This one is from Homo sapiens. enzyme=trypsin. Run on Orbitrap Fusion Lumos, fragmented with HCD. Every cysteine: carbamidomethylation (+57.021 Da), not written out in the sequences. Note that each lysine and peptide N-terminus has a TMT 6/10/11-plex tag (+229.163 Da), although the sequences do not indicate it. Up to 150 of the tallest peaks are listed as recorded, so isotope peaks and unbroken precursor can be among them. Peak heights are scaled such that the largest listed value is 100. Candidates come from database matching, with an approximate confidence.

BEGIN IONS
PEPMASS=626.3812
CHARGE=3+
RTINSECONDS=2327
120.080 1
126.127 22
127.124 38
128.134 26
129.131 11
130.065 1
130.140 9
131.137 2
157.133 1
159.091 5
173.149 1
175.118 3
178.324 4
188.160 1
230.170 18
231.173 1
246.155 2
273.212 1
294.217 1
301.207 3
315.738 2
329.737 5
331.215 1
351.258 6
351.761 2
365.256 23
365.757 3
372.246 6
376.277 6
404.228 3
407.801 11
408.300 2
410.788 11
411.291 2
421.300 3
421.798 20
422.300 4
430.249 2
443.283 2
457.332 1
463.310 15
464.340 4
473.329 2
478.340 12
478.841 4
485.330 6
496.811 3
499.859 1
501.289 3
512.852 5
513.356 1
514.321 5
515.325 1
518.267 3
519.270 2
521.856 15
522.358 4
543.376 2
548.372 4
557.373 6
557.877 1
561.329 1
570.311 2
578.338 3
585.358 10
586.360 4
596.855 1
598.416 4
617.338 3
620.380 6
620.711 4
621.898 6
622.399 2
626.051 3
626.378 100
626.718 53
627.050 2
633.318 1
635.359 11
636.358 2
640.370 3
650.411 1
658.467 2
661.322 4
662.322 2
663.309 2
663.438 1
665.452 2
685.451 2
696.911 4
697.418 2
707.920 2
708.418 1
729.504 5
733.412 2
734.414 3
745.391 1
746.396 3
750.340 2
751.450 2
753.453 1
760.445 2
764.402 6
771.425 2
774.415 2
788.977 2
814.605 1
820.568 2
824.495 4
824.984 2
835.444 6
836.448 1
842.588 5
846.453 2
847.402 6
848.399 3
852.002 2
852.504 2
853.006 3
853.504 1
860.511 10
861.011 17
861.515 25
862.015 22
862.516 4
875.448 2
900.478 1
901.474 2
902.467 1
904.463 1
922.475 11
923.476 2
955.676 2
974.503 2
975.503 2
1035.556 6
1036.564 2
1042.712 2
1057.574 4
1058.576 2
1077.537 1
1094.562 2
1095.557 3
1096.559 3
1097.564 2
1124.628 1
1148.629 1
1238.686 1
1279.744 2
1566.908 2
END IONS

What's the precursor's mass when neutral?
1876.122 Da [(m/z − 1.00728) × 3].

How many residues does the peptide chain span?
Length: 12 residues.

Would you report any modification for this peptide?
Negative.

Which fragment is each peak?
376.277 = y1, 463.310 = y2, 578.338 = y3, 635.359 = y4, 764.402 = y5, 835.444 = y6, 922.475 = y7, 1035.556 = y8, 1148.629 = y9, 294.217 = b1^2+, 658.467 = b2, 329.737 = b2^2+, 729.504 = b3, 365.256 = b3^2+, 842.588 = b4, 421.798 = b4^2+, 955.676 = b5, 478.340 = b5^2+, 1042.712 = b6, 521.856 = b6^2+, 557.373 = b7^2+, 621.898 = b8^2+, 650.411 = b9^2+, 707.920 = b10^2+, 746.396 = y5-18, 904.463 = y7-18, 512.852 = b6-18^2+, 548.372 = b7-18^2+, 620.380 = prec-18^3+, 230.170 = intact tag, 126.127 = reporter ion, 127.124 = reporter ion, 128.134 = reporter ion, 129.131 = reporter ion, 130.140 = reporter ion, 131.137 = reporter ion, 231.173 = intact tag isotope, 365.757 = b3^2+ isotope, 422.300 = b4^2+ isotope, 478.841 = b5^2+ isotope, 513.356 = b6-18^2+ isotope, 522.358 = b6^2+ isotope, 557.877 = b7^2+ isotope, 620.711 = prec-18^3+ isotope, 622.399 = b8^2+ isotope, 636.358 = y4 isotope, 708.418 = b10^2+ isotope, 836.448 = y6 isotope, 923.476 = y7 isotope, 1036.564 = y8 isotope

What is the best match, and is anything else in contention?
KAAIISAEGDSK
Chance of being right: 0.99
Also possible: none close

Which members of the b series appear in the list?
b1, b2, b3, b4, b5, b6, b7, b8, b9 and b10.